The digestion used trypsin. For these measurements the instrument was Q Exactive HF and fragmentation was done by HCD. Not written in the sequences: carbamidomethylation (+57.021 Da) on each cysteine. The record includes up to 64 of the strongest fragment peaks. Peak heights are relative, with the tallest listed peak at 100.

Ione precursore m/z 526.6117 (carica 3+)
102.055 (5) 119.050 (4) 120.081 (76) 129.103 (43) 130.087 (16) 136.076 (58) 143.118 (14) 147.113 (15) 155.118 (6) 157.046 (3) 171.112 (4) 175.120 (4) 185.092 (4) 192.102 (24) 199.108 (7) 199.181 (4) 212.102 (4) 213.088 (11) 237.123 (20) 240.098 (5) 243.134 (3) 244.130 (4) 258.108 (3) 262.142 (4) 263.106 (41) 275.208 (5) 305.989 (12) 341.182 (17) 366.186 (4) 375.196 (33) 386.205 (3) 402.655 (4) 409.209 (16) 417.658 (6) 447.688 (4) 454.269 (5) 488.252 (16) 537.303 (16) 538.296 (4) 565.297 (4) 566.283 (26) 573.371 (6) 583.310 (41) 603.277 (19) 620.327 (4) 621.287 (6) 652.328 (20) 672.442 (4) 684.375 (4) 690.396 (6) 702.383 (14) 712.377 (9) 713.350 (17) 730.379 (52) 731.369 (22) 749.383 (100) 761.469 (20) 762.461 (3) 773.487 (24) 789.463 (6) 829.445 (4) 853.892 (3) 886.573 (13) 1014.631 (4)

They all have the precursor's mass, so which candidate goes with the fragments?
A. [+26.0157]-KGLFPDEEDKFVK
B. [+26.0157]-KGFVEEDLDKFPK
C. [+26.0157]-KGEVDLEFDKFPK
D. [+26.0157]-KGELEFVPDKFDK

Result: D, [+26.0157]-KGELEFVPDKFDK. Matches (b and y ions) = 3 for A, 2 for B, 3 for C and 13 for D.

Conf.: probable, 90%
Fragment ions: 749.383 = y6 | 120.081 = immonium F | 730.379 = b6 | 129.103 = y1-H2O | 583.310 = b5 | 375.196 = y6 2+ | 566.283 = b5-NH3 | 731.369 = y6-H2O | 652.328 = y5 | 603.277 = internal PDKFD | 341.182 = b3 | 713.350 = b6-NH3 | 488.252 = internal PDKF | 409.209 = y3 | 537.303 = y4 | 130.087 = y1-NH3 | 147.113 = y1 | 702.383 = a6 | 213.088 = internal PD | 155.118 = b1 | 454.269 = b4 | 102.055 = immonium E | 244.130 = y2-H2O | 829.445 = b7 | 262.142 = y2 | 366.186 = y6-H2O 2+ | 185.092 = internal PD-CO | 565.297 = b5-H2O | 243.134 = internal EL